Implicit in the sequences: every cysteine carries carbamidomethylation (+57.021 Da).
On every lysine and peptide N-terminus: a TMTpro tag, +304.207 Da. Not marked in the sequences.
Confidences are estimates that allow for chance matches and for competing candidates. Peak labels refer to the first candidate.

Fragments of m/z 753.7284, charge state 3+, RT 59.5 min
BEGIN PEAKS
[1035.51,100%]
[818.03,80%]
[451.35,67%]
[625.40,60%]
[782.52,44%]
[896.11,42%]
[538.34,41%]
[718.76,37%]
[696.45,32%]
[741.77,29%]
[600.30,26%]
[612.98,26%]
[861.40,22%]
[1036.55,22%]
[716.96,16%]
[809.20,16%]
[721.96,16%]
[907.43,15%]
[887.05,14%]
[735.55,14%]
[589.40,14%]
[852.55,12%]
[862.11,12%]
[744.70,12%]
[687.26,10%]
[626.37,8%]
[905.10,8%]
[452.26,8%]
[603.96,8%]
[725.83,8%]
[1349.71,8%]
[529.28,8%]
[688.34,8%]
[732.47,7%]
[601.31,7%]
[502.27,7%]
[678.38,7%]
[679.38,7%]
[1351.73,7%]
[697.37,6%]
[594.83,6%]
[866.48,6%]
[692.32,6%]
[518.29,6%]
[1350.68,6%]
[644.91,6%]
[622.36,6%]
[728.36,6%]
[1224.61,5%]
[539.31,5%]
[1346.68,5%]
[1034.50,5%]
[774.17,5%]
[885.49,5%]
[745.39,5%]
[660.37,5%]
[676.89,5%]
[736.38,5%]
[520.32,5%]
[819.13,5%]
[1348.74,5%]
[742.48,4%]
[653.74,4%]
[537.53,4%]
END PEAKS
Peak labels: 451.35: y1 +K; 538.34: y2 +S; 625.40: y3 +S; 696.45: y4 +A; 866.48: y6 +GL; 1224.61: y10; 612.98: y10++; 676.89: y11++ +Q; 692.32: b4; 907.43: b6 +SQ; 1035.51: b7 +Q; 653.74: b10++ +PSS; 725.83: b12++ +SG; 782.52: b13++ +L; 818.03: b14++ +A; 905.10: b16++ +SS; 678.38: y4-H2O; 603.96: y10-H2O++; 502.27: b2-H2O; 644.91: b10-H2O++; 716.96: b12-H2O++; 852.55: b15-H2O++; 896.11: b16-H2O++; 861.40: b15++ or y15-H2O++; 452.26: y1 isotope; 539.31: y2 isotope; 626.37: y3 isotope; 1036.55: b7 isotope
Candidate: TNGDSQQPSSSGLASSK (99%)
Mods: only the fixed ones
Chemical formula: C80[13C]14H157N23[15N]4O36
Calculated mass: 2258.1636 Da
Mass error: -0.1 ppm
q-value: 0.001
Protein match: Nuclear pore complex protein Nup50 (NUP50, Q9UKX7)
Position in protein: 133-149
Protein's organism: Homo sapiens

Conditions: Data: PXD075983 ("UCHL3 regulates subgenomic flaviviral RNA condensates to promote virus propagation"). The sample was prepared from Homo sapiens. Recorded for this sample: strain: HEK293; material: streptavidin pulldown of cell lysate; extract: biotinylated proteins (BASU proximity labelling, streptavidin enrichment); mixed conditions: ZIKV sfRNA-BoxB or control RNA motif, Zika virus or mock infection. Protease for the digest: trypsin. Note that the data were acquired on Q Exactive HF with CID fragmentation. MS2 resolution: low (0.5 m/z tolerance).